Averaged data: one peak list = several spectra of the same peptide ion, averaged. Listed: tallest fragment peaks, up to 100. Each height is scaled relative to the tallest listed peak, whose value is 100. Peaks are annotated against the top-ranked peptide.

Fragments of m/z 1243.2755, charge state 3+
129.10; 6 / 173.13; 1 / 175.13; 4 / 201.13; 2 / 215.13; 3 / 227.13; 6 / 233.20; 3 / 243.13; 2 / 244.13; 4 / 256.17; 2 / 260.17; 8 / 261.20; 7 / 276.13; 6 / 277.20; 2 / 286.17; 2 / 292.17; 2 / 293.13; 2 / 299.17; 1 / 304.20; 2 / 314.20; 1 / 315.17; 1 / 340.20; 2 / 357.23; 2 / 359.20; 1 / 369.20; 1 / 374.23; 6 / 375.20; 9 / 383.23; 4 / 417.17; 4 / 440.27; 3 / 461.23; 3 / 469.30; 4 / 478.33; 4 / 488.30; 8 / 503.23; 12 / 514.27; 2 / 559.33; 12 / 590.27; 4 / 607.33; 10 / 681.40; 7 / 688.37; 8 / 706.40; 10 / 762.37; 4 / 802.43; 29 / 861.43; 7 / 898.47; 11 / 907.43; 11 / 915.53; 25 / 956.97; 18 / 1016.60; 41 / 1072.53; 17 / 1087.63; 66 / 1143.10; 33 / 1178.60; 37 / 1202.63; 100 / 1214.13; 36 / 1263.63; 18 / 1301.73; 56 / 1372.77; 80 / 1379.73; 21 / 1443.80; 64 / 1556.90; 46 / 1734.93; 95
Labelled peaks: 175.13 y1 | 304.20 y2 | 375.20 y3 | 488.30 y4 | 559.33 y5 | 688.37 y6 | 802.43 y7 | 915.53 y8 | 1016.60 y9 | 1087.63 y10 | 1202.63 y11 | 1301.73 y12 | 1372.77 y13 | 1443.80 y14 | 1556.90 y15 | 1734.93 y34²⁺ | 260.17 b2 | 762.37 b6 | 1143.10 b22²⁺ | 1178.60 b23²⁺ | 1214.13 b24²⁺ | 1263.63 b25²⁺ | 898.47 y8-NH3 | 907.43 y27-H2O³⁺ | 243.13 b2-NH3 | 469.30 b4-NH3
Candidate: MKPEFESAAEVLHGDAESSGVLAAVDATINEALAER 98%
PTMs: none; Theoretical neutral mass: 3726.8047 Da; Share of listed intensity explained: 81%; Cleavages seen: 17 of 35; Protein match: Protein disulfide-isomerase A5 (Pdia5, Q5I0H9); Order taken from the database: M1-K2, P3-E6, S7-V21

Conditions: The sample analysed here came from Rattus norvegicus. MS/MS fragmentation: CID. Fragment m/z values are accurate only to about 0.5.